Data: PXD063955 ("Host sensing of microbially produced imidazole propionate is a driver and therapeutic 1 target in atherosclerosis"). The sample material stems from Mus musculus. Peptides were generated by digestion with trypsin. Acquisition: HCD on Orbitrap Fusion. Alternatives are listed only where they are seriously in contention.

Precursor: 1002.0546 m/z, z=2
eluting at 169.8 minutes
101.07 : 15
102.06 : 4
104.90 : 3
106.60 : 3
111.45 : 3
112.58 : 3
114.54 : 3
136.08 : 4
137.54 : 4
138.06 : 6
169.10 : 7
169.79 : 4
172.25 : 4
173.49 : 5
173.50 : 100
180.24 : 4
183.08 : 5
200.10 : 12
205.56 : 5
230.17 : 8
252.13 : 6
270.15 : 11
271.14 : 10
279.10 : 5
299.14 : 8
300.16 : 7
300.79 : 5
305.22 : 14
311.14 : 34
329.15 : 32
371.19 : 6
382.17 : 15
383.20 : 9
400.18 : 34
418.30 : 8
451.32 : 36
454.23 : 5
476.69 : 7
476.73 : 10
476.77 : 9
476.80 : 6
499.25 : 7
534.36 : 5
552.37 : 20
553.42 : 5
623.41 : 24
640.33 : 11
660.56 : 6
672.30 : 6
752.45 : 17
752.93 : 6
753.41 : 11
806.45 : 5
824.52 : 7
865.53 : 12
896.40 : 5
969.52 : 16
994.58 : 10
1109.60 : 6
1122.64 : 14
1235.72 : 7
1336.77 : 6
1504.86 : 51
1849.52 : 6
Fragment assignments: y(1)+ +K(+304.21) 451.32, y(2)+ +T 552.37, y(3)+ +A 623.41, y(4)+ +E 752.45, y(5)+ +L 865.53, y(6)+ +E 994.58, y(7)+ +Q 1122.64, y(8)+ +L 1235.72, y(9)+ +T 1336.77, y(11)+ +PA 1504.86, y(11)++ 752.93, b(3)+ +EAQ 329.15, b(4)+ +A 400.18, b(5)+ +V 499.25, y(2)-H2O+ 534.36, b(2)-H2O+ 183.08, b(3)-H2O+ 311.14, b(4)-H2O+ 382.17, a(1)+ 102.06, internal PA 169.10, internal AQ 200.10, internal PAT-H2O 252.13, internal PAT 270.15, internal AQA 271.14, internal LQE 371.19, internal PATLQE 640.33, immonium Q 101.07, whole tag 305.22
Peptide matches: {"EAQAVPATLQELEATK(+304.21)": 0.99}
Mods: a TMTpro tag on K16 | Molecular formula: C81[13C]7H148N20[15N]2O30 | Matched intensity: 58% | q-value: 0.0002 | Neutral mass: 2002.095 Da | Residues whose order the peaks leave open: E1-Q3, P6-A7